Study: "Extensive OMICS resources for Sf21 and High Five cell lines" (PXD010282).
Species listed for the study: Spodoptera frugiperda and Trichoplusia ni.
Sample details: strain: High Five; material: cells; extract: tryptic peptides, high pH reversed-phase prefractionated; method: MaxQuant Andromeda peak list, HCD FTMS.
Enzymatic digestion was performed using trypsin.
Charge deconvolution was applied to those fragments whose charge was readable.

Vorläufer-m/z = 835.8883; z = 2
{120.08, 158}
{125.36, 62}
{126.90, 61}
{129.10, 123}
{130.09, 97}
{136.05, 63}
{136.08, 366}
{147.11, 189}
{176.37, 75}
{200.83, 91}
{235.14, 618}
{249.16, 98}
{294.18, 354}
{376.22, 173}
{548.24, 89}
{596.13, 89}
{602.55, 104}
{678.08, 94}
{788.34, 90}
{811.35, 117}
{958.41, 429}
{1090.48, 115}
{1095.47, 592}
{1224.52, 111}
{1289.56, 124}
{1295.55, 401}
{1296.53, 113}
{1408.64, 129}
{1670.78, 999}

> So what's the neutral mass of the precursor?
1669.762 Da [(m/z − 1.00728) × 2].

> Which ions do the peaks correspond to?
147.11 y1 +K, 294.18 y2 +F, 811.35 y7, 958.41 y8 +F, 1095.47 y9 +H, 548.24 y9²⁺, 1224.52 y10 +E, 1295.55 y11 +A, 1408.64 y12 +L, 376.22 b3 +VYL, 1090.48 b9, 129.10 y1-H2O, 130.09 y1-NH3, 235.14 a2, 120.08 immonium F, 136.08 immonium Y

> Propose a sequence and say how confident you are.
{"VYLAEHFDDESAFK": "confident, 99%"}

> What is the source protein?
Calnexin (LOC113508548, A0A7E5X4Y7, Trichoplusia ni), residues 56 to 69.

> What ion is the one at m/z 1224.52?
m/z 1224.52 = y10; the last 10 residues (EHFDDESAFK), charge 1+.